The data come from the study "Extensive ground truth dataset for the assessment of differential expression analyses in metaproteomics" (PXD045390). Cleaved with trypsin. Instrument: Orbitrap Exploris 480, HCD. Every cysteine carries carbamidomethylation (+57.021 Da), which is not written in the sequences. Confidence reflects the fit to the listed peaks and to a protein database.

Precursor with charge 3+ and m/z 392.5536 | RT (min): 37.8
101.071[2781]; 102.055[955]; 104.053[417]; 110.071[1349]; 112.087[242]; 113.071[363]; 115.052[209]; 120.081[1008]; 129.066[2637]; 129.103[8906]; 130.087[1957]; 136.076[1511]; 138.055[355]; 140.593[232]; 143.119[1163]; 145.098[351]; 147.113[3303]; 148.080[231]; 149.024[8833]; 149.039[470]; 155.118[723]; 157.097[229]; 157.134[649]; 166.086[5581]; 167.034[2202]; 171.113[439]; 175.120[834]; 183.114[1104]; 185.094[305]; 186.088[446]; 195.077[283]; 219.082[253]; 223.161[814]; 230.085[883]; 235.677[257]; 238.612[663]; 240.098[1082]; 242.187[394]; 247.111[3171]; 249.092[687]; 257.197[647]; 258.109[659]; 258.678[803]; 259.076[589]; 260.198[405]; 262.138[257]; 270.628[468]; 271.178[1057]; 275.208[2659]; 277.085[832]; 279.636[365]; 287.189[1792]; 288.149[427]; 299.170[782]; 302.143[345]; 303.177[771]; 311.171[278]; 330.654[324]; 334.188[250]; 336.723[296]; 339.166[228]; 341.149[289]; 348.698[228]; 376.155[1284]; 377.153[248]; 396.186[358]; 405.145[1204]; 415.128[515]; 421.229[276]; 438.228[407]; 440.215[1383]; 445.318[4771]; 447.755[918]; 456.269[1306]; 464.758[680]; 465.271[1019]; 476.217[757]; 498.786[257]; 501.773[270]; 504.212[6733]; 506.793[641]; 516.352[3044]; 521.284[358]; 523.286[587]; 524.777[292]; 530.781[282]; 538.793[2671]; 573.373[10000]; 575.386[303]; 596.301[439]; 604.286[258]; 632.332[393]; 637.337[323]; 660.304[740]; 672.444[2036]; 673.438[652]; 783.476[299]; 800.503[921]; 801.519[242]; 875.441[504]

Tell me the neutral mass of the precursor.
1174.639 Da, which is the difference m/z − 1.00728 multiplied by 3.

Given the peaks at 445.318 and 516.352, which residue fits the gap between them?
Between the peaks lies a gap of 71.034, matching alanine (A), for which the residue mass is 71.037.

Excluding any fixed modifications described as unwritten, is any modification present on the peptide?
Yes, the peptide is modified: oxidation on M2.

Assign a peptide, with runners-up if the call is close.
VM[Oxidation]EQVGAGIKK
Estimated confidence: 99%

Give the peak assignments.
y1 +K at 147.113, y2 +K at 275.208, y4 +GI at 445.318, y4^2 at 223.161, y5 +A at 516.352, y5^2 at 258.678, y6 +G at 573.373, y6^2 at 287.189, y7 +V at 672.444, y7^2 at 336.723, y8 +Q at 800.503, y9^2 +E at 465.271, y10^2 +M[Oxidation] at 538.793, b2 +VM[Oxidation] at 247.111, b3 +E at 376.155, b4 +Q at 504.212, b6 +VG at 660.304, y1-H2O at 129.103, y1-NH3 at 130.087, y2-H2O at 257.197, y8-NH3 at 783.476, y9-H2O^2 at 456.269, y10-CH4SO^2 at 506.793, b2-CH4SO at 183.114, b4-CH4SO at 440.215, b6-CH4SO at 596.301, a4 at 476.217, internal GA at 129.066, internal GI-CO at 143.119, internal VG at 157.097, internal GI at 171.113, internal GAG at 186.088, internal EQ-H2O at 240.098, internal IK at 242.187, internal M[Oxidation]E-CO at 249.092, internal EQ at 258.109, internal M[Oxidation]E-H2O at 259.076, internal M[Oxidation]E at 277.085, internal GAGI at 299.170, internal M[Oxidation]EQ at 405.145, immonium Q at 101.071, immonium E at 102.055, immonium M at 104.053

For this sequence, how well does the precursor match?
The error is +0.8 ppm relative to the theoretical m/z of 392.5533.

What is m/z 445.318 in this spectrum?
For m/z 445.318, the assignment is y4: the last 4 residues (GIKK), charge 1+.

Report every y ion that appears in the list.
y1, y2, y4, y5, y6, y7, y8, y9 and y10.